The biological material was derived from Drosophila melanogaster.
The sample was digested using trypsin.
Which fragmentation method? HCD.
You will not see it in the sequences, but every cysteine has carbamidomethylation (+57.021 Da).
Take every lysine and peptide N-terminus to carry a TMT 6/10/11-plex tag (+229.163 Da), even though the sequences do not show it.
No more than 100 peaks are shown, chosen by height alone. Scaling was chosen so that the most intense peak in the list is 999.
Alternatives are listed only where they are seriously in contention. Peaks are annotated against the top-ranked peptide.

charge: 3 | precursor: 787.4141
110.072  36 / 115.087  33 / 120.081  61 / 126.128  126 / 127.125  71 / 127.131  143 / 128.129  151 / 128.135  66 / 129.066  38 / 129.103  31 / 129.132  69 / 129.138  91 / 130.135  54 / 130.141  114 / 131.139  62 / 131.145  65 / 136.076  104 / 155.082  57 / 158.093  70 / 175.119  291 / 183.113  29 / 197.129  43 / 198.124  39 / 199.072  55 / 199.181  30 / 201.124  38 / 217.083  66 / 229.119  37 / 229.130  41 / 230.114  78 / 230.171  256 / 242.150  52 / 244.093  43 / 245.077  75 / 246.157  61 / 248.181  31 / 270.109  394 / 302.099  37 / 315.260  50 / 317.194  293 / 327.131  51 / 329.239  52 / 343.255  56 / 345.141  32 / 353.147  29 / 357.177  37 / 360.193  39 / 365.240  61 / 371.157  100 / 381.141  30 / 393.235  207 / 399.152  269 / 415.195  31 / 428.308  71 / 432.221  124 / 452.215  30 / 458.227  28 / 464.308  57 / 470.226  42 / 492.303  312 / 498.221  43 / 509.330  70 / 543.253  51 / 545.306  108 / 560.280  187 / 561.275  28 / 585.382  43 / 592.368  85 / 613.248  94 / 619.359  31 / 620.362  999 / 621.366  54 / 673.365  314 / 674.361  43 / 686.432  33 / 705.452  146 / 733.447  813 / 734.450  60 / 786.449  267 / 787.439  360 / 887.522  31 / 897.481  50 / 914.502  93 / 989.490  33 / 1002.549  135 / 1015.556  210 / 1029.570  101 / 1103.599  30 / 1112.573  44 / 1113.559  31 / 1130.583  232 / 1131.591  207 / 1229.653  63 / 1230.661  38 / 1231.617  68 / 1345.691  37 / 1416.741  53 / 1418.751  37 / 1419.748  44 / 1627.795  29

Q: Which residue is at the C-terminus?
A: Arginine (R)

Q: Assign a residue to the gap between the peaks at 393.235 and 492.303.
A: gap=99.068; residue=valine (V); residue mass=99.068

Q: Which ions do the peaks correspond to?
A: 175.12 (y1), 246.16 (y2), 317.19 (y3), 432.22 (y4), 560.28 (y5), 673.37 (y6), 914.50 (y8), 1015.56 (y9), 1130.58 (y10), 1229.65 (y11), 1627.80 (y15), 393.24 (b1), 492.30 (b2), 620.36 (b3), 733.45 (b4), 887.52 (b6), 1002.55 (b7), 1345.69 (b10), 158.09 (y1-NH3), 229.13 (y2-NH3), 415.20 (y4-NH3), 543.25 (y5-NH3), 897.48 (y8-NH3), 1112.57 (y10-H2O), 365.24 (a1), 464.31 (a2), 592.37 (a3), 705.45 (a4), 155.08 (internal-PG), 199.07 (internal-DT-H2O), 201.12 (internal-EV-CO), 217.08 (internal-DT), 229.12 (internal-EV), 230.11 (internal-TQ), 242.15 (internal-QL), 244.09 (internal-QD), 245.08 (internal-DE), 270.11 (internal-PGD), 302.10 (internal-GDE), 327.13 (internal-DTQ-H2O), 345.14 (internal-DTQ), 357.18 (internal-LQD), 399.15 (internal-PGDE), 458.23 (internal-DTQL), 498.22 (internal-PGDEV), 613.25 (internal-PGDEVD), 136.08 (imm Y), 230.17 (tag ion), 126.13 (tag reporter), 127.13 (tag reporter), 127.13 (tag reporter), 128.13 (tag reporter), 128.14 (tag reporter), 129.13 (tag reporter), 129.14 (tag reporter), 130.14 (tag reporter), 130.14 (tag reporter), 131.14 (tag reporter), 131.15 (tag reporter), 621.37 (b3 M+1), 734.45 (b4 M+1), 1131.59 (y10 M+1), 1230.66 (y11 M+1)

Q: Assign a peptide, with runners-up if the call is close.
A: YVQLPGDEVDTQLLQDAAR
Est. probability: 0.99